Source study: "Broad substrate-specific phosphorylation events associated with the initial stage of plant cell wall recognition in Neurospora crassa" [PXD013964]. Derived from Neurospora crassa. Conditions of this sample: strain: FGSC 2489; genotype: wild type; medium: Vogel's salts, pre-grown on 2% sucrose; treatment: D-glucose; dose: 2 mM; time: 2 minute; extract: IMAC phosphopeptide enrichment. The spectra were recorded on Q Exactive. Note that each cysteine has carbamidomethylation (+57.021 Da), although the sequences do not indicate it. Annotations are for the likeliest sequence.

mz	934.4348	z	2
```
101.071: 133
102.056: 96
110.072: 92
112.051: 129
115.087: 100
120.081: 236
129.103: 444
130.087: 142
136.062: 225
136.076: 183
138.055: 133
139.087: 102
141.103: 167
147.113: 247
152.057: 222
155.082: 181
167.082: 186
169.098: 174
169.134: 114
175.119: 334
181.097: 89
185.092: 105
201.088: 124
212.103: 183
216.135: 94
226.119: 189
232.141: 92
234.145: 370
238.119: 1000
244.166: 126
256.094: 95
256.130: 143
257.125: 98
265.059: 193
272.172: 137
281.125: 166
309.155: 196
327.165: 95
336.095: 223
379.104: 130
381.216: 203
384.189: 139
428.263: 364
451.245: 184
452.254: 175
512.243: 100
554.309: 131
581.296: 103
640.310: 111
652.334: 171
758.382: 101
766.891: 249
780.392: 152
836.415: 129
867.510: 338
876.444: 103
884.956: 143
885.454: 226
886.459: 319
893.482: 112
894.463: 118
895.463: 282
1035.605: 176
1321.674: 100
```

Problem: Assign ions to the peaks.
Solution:
101.071	Q immonium
102.056	E immonium
120.081	F immonium
129.103	y_1-H2O
130.087	y_1-NH3
147.113	y_1
167.082	b_2-H3PO4
216.135	y_2-H2O
226.119	APG internal
234.145	y_2
238.119	b_3-H3PO4
256.130	PGT internal
265.059	b_2
327.165	APGT internal
336.095	b_3
381.216	y_3
384.189	PGTQ internal
452.254	y_4
512.243	PGTQQ internal
581.296	y_5
640.310	PGTQQQ internal
652.334	y_6
758.382	y_14-NH3^2
766.891	y_14^2
780.392	y_7
876.444	y_8-NH3
885.454	p-H3PO4^2
893.482	y_8

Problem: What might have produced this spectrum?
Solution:
1. S[+79.9663]PAPGTQQQIQAEAFSK (fairly confident)